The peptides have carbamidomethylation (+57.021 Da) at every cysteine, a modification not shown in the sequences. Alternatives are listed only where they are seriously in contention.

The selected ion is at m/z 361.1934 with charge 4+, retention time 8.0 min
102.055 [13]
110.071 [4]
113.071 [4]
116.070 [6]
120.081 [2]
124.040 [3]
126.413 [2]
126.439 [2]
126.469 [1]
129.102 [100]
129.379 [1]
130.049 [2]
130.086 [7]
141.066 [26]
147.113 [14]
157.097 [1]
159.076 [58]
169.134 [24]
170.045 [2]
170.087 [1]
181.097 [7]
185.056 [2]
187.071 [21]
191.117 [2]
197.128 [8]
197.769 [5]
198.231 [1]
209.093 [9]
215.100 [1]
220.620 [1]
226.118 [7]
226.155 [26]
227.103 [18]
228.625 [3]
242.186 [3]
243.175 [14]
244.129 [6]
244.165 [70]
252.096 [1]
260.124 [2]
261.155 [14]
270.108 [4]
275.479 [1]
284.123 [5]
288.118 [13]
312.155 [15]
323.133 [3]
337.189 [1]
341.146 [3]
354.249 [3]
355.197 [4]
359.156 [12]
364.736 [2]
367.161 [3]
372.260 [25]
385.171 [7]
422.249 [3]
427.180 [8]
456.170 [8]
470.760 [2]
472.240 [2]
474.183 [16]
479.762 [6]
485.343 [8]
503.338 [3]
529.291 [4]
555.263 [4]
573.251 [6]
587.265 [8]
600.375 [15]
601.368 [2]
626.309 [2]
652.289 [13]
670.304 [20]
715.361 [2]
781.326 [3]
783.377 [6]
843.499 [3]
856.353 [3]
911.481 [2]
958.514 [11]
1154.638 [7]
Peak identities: 147.113: y1+ +K | 244.165: y2+ +P | 372.260: y3+ +K | 485.343: y4+ +I | 243.175: y4++ | 600.375: y5+ +D | 364.736: y6++ +K | 843.499: y7+ +D | 422.249: y7++ | 958.514: y8+ +D | 479.762: y8++ | 1154.638: y10+ +PV | 159.076: b2+ +TG | 288.118: b3+ +E | 385.171: b4+ +P | 129.102: y1-H2O+ | 130.086: y1-NH3+ | 226.155: y2-H2O+ | 354.249: y3-H2O+ | 470.760: y8-H2O++ | 141.066: b2-H2O+ | 270.108: b3-H2O+ | 367.161: b4-H2O+ | 260.124: a3+ | 284.123: internal GEP | 312.155: internal PVD | 359.156: internal DDK | 427.180: internal PVDD | 472.240: internal DKDI | 474.183: internal DDKD | 670.304: internal PVDDKD | 102.055: imm E
Possible identities:
* TGEPVDDKDIKPK (confident, 99%)
Modifications: none
Error: -1.1 ppm
Share of listed intensity explained: 68%
From protein: Fatty acid synthase subunit alpha (SMACR_00841, A0A8S8ZM27)
Position in protein: 605-617
Species: Sordaria macrospora
Order not fixed by the main ion series: T1-G2

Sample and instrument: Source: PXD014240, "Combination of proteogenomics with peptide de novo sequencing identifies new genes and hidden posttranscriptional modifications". The sample comes from Sordaria macrospora. Sample details: strain: R19027 (wild type); genotype: wild type; genome: PRJNA391581; material: mycelium; time: 7 days; medium: BMM liquid medium; method: trypsin digestion, pH 8. The sample was digested using trypsin.